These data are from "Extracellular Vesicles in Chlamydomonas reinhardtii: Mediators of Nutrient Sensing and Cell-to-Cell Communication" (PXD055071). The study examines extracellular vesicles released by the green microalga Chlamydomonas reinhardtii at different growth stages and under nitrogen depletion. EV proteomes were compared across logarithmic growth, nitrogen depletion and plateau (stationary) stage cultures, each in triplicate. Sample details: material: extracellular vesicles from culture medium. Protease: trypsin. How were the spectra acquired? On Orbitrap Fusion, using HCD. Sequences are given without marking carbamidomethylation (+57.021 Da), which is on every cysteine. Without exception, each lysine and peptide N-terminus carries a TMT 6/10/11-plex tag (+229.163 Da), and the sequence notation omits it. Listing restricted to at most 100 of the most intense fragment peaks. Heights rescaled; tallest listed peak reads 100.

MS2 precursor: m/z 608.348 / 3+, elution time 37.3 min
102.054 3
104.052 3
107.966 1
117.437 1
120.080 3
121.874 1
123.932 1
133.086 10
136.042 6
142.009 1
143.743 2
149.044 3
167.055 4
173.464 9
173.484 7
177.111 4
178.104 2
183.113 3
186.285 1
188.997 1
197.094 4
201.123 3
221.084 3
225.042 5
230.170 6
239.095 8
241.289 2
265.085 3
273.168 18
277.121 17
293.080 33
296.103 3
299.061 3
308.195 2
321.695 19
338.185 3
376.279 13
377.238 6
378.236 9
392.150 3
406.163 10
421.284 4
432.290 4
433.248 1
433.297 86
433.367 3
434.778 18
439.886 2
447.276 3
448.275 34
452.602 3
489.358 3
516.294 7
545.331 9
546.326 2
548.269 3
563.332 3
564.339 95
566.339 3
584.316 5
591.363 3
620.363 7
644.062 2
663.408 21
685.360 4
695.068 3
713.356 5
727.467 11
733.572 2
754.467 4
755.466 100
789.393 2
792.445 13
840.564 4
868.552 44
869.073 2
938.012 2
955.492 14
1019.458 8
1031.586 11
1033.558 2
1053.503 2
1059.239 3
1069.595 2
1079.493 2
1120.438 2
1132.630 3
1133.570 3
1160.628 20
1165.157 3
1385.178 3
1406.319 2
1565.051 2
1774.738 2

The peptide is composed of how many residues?
12 amino acid residues.

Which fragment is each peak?
y1 376.279
y2 433.297
y6 955.492
b1 377.238
b2 448.275
b3 545.331
b5 755.466
b6 868.552
a5 727.467
int. PPLL 421.284
Imm-E 102.054
Imm-M 104.052
Imm-F 120.080
cleaved tag 230.170

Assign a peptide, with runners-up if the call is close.
1) FAPPLLM[Oxidation]EVM[Oxidation]GK | 0.98

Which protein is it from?
Choline transporter-like protein (CHLRE_01g021500v5, A0A2K3E635), residues 779 to 790.